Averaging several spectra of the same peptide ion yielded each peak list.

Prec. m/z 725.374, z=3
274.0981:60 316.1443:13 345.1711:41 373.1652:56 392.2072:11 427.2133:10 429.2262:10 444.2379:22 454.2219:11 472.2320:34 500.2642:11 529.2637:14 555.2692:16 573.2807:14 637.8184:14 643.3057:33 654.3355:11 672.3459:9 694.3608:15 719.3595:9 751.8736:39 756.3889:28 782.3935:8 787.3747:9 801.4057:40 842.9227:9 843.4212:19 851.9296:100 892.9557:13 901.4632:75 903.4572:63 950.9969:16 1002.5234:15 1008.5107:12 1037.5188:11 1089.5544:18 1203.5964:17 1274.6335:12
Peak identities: 392.2072 is y4, 529.2637 is y5 +H, 643.3057 is y6 +N, 756.3889 is y7 +I, 903.4572 is y8 +F, 1002.5234 is y9 +V, 1089.5544 is y10 +S, 1203.5964 is y11 +N, 1274.6335 is y12 +A, 637.8184 is y12++, 694.3608 is y13++ +L, 751.8736 is y14++ +D, 801.4057 is y15++ +V, 851.9296 is y16++ +T, 901.4632 is y17++ +V, 950.9969 is y18++ +V, 1008.5107 is y19++ +D, 274.0981 is b3 +TGD, 373.1652 is b4 +V, 472.2320 is b5 +V, 573.2807 is b6 +T, 672.3459 is b7 +V, 787.3747 is b8 +D, 842.9227 is y16-H2O++, 843.4212 is y16-NH3++, 892.9557 is y17-NH3++, 454.2219 is b5-H2O, 555.2692 is b6-H2O, 654.3355 is b7-H2O, 345.1711 is a4, 444.2379 is a5, 719.3595 is prec-H2O+++, 316.1443 is internal TVD, 429.2262 is internal TVDL
Match: TGDVVTVDLANSVFINHTSGK
Estimated confidence: firm, 99%
Also possible: none close
Modified residues: none; Theoretical neutral mass: 2173.1015 Da; Order not shown by the fragments: T1-G2, T18-K21

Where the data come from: Species of origin: Zea mays. Ion dissociation was performed by CID.